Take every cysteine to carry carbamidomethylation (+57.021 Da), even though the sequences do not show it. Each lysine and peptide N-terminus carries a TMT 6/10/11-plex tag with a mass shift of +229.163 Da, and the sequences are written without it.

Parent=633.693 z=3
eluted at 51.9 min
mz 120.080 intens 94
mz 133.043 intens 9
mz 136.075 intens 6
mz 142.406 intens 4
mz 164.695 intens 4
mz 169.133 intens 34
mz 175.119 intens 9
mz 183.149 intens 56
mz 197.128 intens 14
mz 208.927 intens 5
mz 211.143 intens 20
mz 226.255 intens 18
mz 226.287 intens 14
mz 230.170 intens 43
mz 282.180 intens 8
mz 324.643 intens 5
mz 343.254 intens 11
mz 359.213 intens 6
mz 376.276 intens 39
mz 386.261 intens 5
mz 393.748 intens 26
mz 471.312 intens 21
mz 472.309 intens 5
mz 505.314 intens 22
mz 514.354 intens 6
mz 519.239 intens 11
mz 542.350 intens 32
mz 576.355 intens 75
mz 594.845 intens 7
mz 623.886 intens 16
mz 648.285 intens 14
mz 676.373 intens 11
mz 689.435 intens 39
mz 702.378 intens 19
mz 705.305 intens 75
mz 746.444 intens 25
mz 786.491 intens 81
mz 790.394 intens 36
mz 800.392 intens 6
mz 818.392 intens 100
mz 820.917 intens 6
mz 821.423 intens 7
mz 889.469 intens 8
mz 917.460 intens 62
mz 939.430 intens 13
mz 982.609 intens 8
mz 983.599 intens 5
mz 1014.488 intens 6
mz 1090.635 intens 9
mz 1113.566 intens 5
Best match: ECEGIVPVPLAEK
Estimated confidence: confident, 99%
Mods: only the fixed ones | Elemental formula: C79[13C]8H145N17[15N]2O25S | Share of listed intensity explained: 68% | Bond coverage: 11 of 12 | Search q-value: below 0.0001 | Protein's organism: Homo sapiens | Order not shown by the fragments: P7-V8
Fragment ions:
- 376.276: y(1)
- 505.314: y(2)
- 576.355: y(3)
- 689.435: y(4)
- 786.491: y(5)
- 393.748: y(5)++
- 982.609: y(7)
- 359.213: b(1)
- 519.239: b(2)
- 648.285: b(3)
- 705.305: b(4)
- 818.392: b(5)
- 917.460: b(6)
- 1113.566: b(8)
- 790.394: a(5)
- 169.133: int VP-CO
- 183.149: int PL-CO
- 197.128: int VP
- 211.143: int PL
- 282.180: int PLA
- 133.043: imm. C(cam)
- 230.170: whole tag

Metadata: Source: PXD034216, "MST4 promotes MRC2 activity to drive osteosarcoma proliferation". Species: Homo sapiens. Conditions of this sample: strain: SaOS-2; material: osteosarcoma cells; tmt mix: MST4 overexpression and empty vector control, three replicates each. Cleavage enzyme: trypsin. Fragmentation by HCD; spectra measured on Orbitrap Fusion.